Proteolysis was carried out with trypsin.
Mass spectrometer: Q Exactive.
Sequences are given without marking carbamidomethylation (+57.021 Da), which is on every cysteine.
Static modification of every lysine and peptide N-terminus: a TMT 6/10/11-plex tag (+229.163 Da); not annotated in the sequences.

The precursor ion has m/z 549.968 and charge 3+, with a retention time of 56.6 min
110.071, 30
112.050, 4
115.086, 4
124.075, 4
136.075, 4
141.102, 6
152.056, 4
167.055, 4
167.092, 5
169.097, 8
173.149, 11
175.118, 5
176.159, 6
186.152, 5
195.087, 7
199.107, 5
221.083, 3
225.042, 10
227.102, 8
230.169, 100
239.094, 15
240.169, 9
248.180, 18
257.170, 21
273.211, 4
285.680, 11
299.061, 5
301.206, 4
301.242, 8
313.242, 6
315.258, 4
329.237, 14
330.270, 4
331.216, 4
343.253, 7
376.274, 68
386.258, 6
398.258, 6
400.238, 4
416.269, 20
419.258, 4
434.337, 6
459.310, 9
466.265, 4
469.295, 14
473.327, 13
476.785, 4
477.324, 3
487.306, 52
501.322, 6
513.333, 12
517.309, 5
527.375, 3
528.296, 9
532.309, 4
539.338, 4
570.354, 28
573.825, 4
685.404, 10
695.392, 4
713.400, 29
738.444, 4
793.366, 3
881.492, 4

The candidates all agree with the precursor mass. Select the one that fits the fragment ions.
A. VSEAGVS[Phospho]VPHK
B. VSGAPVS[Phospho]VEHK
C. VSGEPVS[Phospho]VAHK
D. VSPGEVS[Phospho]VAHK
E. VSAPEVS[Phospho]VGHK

VSAPEVS[Phospho]VGHK (E). Counting the matched b and y ions gives 5 for A, 5 for B, 5 for C, 6 for D and 9 for E.

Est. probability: 99%
Identified fragments:
- immonium H, 110.071
- AP-CO internal, 141.102
- GH-CO internal, 167.092
- AP internal, 169.097
- GH internal, 195.087
- PE-CO internal, 199.107
- PE internal, 227.102
- cleaved tag, 230.169
- y2++, 257.170
- y3++, 285.680
- a1, 301.242
- b1, 329.237
- y1, 376.274
- b2-H2O, 398.258
- b2, 416.269
- y6-H3PO4++, 419.258
- a3, 459.310
- b3-H2O, 469.295
- b3, 487.306
- y2, 513.333
- prec-H3PO4+++, 517.309
- y8-H3PO4++, 532.309
- y3, 570.354
- a5, 685.404
- b5-H2O, 695.392
- b5, 713.400
- y5-H3PO4, 738.444
- b7-H3PO4, 881.492